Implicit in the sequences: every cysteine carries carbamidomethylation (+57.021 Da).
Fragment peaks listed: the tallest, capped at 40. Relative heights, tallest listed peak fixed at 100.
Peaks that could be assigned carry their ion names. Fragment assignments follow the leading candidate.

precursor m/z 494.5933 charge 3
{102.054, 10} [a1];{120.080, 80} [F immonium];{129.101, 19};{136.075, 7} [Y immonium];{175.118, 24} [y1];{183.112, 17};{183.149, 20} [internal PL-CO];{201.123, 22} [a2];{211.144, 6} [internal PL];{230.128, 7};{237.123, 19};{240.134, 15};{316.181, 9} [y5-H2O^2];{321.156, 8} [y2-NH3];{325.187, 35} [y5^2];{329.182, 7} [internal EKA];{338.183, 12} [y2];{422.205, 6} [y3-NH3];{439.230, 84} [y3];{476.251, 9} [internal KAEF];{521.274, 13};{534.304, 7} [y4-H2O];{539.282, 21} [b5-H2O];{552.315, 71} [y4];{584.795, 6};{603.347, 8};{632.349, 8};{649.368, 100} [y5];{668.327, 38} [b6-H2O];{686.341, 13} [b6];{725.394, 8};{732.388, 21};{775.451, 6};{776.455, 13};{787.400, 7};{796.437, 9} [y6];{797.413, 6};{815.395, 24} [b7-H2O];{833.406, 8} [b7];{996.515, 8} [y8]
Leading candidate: EVEKAEFPLTYR - very strong
Intensity explained: 78% | Bond coverage: 7 of 11 | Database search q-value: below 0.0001 | Source protein: Succinate dehydrogenase [ubiquinone] flavoprotein subunit, mitochondrial (TGME49_215590, A0A125YI83) | Protein positions: 637-648 | Precursor neutral mass: 1480.758 Da | Residues the ladder does not order: E1-K4, A5-E6

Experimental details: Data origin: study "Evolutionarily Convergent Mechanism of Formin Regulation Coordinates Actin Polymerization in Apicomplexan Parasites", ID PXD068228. The sample was prepared from Toxoplasma gondii ME49. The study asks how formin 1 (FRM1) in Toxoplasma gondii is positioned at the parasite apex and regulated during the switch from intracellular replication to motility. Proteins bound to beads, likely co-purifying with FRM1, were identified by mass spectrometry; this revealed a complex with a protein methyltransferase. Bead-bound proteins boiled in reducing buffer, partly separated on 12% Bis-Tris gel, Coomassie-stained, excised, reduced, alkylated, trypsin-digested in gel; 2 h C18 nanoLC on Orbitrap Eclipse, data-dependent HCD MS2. Conditions of this sample: strain: ME49; extract: in-gel tryptic digest. The protease here was trypsin. Spectra from Orbitrap Eclipse.